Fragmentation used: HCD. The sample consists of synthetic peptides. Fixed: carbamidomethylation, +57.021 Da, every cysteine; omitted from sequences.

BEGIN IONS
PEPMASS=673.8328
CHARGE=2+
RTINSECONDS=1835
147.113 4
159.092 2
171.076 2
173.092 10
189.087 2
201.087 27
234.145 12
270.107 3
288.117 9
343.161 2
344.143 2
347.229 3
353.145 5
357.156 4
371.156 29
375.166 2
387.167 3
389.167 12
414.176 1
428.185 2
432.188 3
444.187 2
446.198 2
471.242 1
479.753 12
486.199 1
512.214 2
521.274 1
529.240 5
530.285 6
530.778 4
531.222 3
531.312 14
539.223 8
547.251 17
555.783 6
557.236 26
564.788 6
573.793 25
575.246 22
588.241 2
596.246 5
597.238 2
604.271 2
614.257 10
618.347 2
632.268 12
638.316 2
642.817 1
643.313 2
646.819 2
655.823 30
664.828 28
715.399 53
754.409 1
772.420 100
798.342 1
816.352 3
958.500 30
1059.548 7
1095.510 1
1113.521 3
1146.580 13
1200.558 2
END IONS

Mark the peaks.
m/z 147.113: y1
m/z 159.092: Imm-W
m/z 171.076: int ST-H2O
m/z 173.092: a2
m/z 189.087: int ST
m/z 201.087: b2
m/z 234.145: y2
m/z 270.107: b3-H2O
m/z 288.117: b3
m/z 347.229: y3
m/z 357.156: int STW-H2O
m/z 371.156: b4-H2O
m/z 375.166: int STW
m/z 389.167: b4
m/z 432.188: int STWG
m/z 471.242: y9-NH3++
m/z 479.753: y9++
m/z 521.274: y10-H2O++
m/z 531.312: y5
m/z 547.251: a5
m/z 557.236: b5-H2O
m/z 564.788: y11-H2O++
m/z 573.793: y11++
m/z 575.246: b5
m/z 604.271: a6
m/z 614.257: b6-H2O
m/z 618.347: y6
m/z 632.268: b6
m/z 638.316: y12++
m/z 664.828: parent-H2O++
m/z 715.399: y7
m/z 754.409: y8-H2O
m/z 772.420: y8
m/z 798.342: b8-H2O
m/z 816.352: b8
m/z 958.500: y9
m/z 1059.548: y10
m/z 1095.510: b11-H2O
m/z 1113.521: b11
m/z 1146.580: y11
m/z 1200.558: b12

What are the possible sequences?
AESTWGPSPSLSK
Confidence: 99%
Not ruled out: none close

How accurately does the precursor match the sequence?
We calculate m/z 673.8330, so the error is -0.3 ppm.